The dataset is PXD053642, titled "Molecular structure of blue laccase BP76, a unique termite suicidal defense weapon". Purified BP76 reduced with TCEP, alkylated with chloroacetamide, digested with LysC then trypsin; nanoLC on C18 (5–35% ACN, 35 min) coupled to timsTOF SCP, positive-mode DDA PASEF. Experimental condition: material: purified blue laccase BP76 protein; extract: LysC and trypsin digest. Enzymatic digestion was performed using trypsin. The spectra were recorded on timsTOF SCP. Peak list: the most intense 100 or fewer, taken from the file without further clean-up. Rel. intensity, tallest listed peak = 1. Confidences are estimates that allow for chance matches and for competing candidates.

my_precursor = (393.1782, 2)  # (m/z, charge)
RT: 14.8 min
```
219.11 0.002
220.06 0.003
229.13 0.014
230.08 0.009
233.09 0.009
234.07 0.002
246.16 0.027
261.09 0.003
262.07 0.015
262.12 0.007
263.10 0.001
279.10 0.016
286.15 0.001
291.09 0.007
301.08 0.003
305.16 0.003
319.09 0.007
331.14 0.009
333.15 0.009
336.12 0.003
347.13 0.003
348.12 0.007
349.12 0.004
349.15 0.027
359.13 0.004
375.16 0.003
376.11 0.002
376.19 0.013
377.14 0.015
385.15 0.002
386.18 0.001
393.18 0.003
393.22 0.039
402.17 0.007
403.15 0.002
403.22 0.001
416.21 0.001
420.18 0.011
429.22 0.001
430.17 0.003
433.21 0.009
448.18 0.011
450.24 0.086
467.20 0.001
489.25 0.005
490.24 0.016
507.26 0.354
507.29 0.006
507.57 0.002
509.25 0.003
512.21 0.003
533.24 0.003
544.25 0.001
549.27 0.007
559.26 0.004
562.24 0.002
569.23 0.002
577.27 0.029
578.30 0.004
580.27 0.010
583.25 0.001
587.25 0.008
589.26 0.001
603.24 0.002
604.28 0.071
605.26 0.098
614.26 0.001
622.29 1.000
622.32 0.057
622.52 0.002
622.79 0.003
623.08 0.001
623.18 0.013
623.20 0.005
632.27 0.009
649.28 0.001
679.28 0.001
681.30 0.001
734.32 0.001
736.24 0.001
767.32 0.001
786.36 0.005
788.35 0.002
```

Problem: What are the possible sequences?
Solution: {"YN(+0.98)GGFAR": "99%"}

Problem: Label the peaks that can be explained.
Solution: 219.11: int(FA), 229.13: y2-NH3, 230.08: int(N(+0.98)GG), 246.16: y2, 261.09: b2-H2O, 262.07: b2-NH3, 262.12: int(GGF), 279.10: b2, 319.09: b3-NH3, 333.15: int(GGFA), 336.12: b3, 376.11: b4-NH3, 376.19: y3-NH3, 377.14: int(N(+0.98)GGF), 393.18: precursor++, 433.21: y4-NH3, 450.24: y4, 490.24: y5-NH3, 507.26: y5, 605.26: y6-NH3, 622.29: y6